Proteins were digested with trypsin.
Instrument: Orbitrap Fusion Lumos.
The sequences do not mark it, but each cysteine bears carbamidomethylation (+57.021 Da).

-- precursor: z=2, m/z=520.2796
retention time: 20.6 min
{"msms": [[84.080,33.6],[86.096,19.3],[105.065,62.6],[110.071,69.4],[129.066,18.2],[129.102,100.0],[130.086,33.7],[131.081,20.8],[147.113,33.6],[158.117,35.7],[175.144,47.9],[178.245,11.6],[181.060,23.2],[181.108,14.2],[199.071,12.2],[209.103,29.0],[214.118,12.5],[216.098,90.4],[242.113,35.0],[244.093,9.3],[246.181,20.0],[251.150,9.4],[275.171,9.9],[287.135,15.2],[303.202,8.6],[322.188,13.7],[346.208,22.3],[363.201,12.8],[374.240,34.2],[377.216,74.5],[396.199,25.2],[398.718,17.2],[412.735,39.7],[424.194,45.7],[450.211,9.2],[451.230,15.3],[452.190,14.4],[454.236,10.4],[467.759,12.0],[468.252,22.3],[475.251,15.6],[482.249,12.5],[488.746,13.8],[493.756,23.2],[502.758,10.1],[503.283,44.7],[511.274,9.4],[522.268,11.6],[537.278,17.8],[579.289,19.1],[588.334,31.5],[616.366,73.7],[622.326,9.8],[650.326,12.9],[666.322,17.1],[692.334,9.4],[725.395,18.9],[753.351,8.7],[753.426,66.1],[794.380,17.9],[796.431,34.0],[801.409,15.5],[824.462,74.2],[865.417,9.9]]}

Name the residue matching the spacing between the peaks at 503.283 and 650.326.
The step is 147.043; methionine (M) with oxidation has residue mass 147.035 and matches it.

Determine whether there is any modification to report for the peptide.
Yes, report oxidation on M4.

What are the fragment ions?
y1 +K	147.113
y2 +V	246.181
y3 +Q	374.240
y4 +E	503.283
y5 +M(ox)	650.326
b4	537.278
b5 +E	666.322
b6 +Q	794.380
y1-H2O	129.102
y1-NH3	130.086
precursor-H2O++	511.274
immonium K-NH3	84.080
immonium L/I	86.096

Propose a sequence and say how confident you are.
{"IYLM(ox)EQVK": "almost certain, 98%"}

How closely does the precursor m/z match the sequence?
The calculated m/z comes out at 520.2783, for an error of +2.6 ppm.